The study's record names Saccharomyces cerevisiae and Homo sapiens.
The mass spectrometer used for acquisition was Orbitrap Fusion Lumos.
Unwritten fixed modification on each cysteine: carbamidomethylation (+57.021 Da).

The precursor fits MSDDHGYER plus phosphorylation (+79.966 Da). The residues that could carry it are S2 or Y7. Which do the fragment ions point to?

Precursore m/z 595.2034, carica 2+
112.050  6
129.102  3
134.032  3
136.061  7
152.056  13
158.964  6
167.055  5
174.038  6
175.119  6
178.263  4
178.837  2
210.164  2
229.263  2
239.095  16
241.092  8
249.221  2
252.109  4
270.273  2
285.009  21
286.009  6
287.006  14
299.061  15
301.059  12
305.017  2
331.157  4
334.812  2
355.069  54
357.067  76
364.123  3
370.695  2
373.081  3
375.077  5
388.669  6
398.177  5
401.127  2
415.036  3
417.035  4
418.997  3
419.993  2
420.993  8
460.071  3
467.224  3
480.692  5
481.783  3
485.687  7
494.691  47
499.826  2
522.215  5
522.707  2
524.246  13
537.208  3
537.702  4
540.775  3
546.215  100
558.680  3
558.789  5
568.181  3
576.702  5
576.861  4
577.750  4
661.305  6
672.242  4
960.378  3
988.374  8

Compatible with y6²⁺ at 388.669, y4 at 524.246 and y5 at 661.305: S2. Not compatible: Y7. The site of modification is S2; the peptide is MS(+79.97)DDHGYER.

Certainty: 0.99
Peak labels: y1 175.119, y5²⁺ 331.157, y6²⁺ 388.669, y3 467.224, y8-H3PO4²⁺ 480.692, y4 524.246, prec-H3PO4²⁺ 546.215, b5-H3PO4 568.181, y5 661.305, y8-H3PO4 960.378